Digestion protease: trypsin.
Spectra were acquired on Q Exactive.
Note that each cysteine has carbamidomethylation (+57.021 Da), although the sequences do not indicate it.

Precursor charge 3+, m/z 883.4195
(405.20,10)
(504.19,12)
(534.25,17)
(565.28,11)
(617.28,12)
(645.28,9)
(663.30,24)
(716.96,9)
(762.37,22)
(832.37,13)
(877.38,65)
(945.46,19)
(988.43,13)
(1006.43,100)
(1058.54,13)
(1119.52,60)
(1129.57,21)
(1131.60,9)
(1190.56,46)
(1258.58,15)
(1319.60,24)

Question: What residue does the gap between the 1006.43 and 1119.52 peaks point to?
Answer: The residue mass of leucine or isoleucine (L/I) is 113.08, which matches the gap of 113.09.

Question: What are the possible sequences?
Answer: TDTGEIGSALLAAEEAIEDVEETER (0.99)

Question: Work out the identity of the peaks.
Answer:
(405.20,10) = y3
(504.19,12) = b5
(534.25,17) = y4
(565.28,11) = n/a
(617.28,12) = b6
(645.28,9) = y5-H2O
(663.30,24) = y5
(716.96,9) = n/a
(762.37,22) = y6
(832.37,13) = b9
(877.38,65) = y7
(945.46,19) = b10
(988.43,13) = y8-H2O
(1006.43,100) = y8
(1058.54,13) = b11
(1119.52,60) = y9
(1129.57,21) = b12
(1131.60,9) = n/a
(1190.56,46) = y10
(1258.58,15) = n/a
(1319.60,24) = y11